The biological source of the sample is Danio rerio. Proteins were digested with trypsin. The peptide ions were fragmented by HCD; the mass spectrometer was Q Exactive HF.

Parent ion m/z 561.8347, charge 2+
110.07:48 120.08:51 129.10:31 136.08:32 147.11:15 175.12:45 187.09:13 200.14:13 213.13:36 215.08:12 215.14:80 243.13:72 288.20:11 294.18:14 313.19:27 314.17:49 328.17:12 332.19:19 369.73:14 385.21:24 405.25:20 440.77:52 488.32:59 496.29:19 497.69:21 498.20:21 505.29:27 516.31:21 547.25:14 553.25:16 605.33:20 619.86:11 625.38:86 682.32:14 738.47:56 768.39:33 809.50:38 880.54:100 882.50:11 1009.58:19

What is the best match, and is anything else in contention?
  LEAALHSLLR, probability 0.99

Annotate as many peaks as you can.
* 110.07 = imm. H
* 175.12 = y1
* 215.14 = a2
* 243.13 = b2
* 288.20 = y2
* 313.19 = y5^2+
* 314.17 = b3
* 369.73 = y6^2+
* 385.21 = b4
* 405.25 = y7^2+
* 440.77 = y8^2+
* 488.32 = y4
* 496.29 = y9-H2O^2+
* 505.29 = y9^2+
* 625.38 = y5
* 738.47 = y6
* 809.50 = y7
* 880.54 = y8
* 1009.58 = y9

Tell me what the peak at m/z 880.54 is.
m/z 880.54 is identified as y8, representing the last 8 residues (AALHSLLR), charge 1+.

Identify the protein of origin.
Family with sequence similarity 49 member Bb (fam49bb, Q6NYL6), residues 100 to 109.

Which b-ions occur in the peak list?
b2, b3 and b4.